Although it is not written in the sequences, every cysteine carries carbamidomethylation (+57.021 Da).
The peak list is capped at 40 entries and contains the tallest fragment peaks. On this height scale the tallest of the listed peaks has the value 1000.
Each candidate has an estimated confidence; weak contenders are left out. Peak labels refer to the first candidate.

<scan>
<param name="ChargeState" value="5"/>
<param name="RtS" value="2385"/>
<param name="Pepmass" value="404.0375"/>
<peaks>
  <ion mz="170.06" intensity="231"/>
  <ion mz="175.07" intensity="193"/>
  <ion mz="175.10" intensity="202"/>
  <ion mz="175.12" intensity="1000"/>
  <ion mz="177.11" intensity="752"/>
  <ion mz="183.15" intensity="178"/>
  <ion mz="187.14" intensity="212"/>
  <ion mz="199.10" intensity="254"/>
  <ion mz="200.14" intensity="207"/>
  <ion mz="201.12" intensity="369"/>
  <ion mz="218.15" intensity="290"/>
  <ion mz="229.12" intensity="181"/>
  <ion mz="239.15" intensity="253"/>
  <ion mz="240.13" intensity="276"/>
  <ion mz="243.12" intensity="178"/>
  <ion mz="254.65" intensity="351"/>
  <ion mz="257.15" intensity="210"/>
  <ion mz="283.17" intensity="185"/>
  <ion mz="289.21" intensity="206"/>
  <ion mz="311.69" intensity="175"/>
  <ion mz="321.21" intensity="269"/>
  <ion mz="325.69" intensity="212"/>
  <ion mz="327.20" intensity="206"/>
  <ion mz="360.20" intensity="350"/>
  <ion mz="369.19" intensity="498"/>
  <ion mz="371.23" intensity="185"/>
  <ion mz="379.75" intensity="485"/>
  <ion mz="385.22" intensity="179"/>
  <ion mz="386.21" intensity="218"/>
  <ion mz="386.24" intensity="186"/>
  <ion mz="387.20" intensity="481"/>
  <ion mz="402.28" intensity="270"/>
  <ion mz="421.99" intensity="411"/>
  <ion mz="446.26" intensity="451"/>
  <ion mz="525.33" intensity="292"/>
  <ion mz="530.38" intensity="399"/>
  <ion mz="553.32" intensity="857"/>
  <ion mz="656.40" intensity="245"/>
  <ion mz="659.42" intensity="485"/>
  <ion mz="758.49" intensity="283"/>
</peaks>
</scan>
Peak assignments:
175.12  y1 +R
402.28  y3 +VK
530.38  y4 +K
659.42  y5 +E
758.49  y6 +V
379.75  y6++
321.21  y5-H2O++
371.23  int. KIE
ID: GQKIEFNLNTLVEKVKR
ID confidence: 90%
PTMs: none; Elemental formula: C90H154N26O26; Calculated mass: 2015.1528 Da; Precursor mass error: -0.8 ppm; Matched intensity: 26%; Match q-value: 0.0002; Precursor neutral mass: 2015.151 Da; Order not shown by the fragments: G1-L11, V15-K16

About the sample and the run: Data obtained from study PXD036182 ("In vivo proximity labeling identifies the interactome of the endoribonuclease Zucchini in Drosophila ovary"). The origin of the sample is Drosophila melanogaster. Digestion protease: trypsin. Spectra were acquired by HCD fragmentation; the instrument was Orbitrap Eclipse.